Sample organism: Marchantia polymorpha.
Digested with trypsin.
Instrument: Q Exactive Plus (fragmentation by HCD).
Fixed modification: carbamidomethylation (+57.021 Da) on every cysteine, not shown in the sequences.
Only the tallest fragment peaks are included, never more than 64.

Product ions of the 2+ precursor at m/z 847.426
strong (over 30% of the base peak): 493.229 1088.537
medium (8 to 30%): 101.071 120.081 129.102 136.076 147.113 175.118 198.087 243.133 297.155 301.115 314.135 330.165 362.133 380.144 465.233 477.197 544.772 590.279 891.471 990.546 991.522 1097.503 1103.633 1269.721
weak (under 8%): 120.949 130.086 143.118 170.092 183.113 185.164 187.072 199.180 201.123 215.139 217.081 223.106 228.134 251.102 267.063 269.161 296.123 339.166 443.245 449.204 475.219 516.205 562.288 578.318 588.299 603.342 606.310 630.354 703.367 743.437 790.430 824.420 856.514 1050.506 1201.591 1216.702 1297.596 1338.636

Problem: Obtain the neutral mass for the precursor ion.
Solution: Subtract 1.00728 from the m/z and multiply the result by 2: 1692.837 Da.

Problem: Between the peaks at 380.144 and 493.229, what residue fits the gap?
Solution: The difference is 113.085, which corresponds to leucine or isoleucine (L/I), residue mass 113.084.

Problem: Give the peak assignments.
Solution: 147.113 y1 +K; 603.342 y5; 1088.537 y9; 544.772 y9^2+; 251.102 b2 +YS; 380.144 b3 +E; 493.229 b4 +L; 606.310 b5 +I; 703.367 b6 +P; 129.102 y1-H2O; 130.086 y1-NH3; 362.133 b3-H2O; 475.219 b4-H2O; 588.299 b5-H2O; 223.106 a2; 465.233 a4; 578.318 a5; 330.165 internal-SEL; 101.071 immonium Q; 136.076 immonium Y

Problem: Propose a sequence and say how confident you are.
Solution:
1. YSELIPCLDQSLQK - very strong